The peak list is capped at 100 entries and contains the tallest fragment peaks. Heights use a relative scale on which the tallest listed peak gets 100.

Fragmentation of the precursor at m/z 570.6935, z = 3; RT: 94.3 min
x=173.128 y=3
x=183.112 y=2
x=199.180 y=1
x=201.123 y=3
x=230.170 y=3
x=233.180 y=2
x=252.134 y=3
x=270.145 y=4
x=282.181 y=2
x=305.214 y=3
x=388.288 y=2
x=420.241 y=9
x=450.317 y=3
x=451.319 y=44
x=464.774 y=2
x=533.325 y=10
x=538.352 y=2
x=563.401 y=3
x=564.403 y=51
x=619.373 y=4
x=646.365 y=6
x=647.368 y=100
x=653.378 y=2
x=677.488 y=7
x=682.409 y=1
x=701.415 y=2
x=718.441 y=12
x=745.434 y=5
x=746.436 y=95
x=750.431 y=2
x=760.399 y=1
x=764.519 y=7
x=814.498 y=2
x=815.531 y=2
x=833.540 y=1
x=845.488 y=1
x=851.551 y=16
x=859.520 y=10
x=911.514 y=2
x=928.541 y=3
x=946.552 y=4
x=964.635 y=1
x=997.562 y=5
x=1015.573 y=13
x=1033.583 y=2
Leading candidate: [TMTpro]-DLNVISSLLK[TMTpro] 99%
Calculated monoisotopic mass: 1709.0584 Da | Precursor error: +0.1 ppm | Intensity explained: 88% | Bonds covered: 9 of 9 | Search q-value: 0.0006 | Order not fixed by the main ion series: none
Peaks accounted for: 173.128 -> internal IS-CO, 183.112 -> internal IS-H2O, 201.123 -> internal IS, 305.214 -> tag ion, 420.241 -> b1, 451.319 -> y1, 533.325 -> b2, 564.403 -> y2, 619.373 -> a3, 647.368 -> b3, 677.488 -> y3, 718.441 -> a4, 746.436 -> b4, 764.519 -> y4, 833.540 -> y5-H2O, 851.551 -> y5, 859.520 -> b5, 928.541 -> b6-H2O, 946.552 -> b6, 964.635 -> y6, 1015.573 -> b7-H2O, 1033.583 -> b7

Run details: Source species: Rattus norvegicus. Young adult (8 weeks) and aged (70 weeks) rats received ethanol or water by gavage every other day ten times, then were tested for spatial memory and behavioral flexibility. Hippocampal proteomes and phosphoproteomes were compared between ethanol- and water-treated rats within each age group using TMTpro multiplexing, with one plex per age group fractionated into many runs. Sample conditions: material: hippocampus; time: aged (70 weeks old at start); tmt mix: ethanol gavage and water gavage rats; fraction: 19. Protease used: trypsin. Tandem mass spectra were obtained on Q Exactive HF.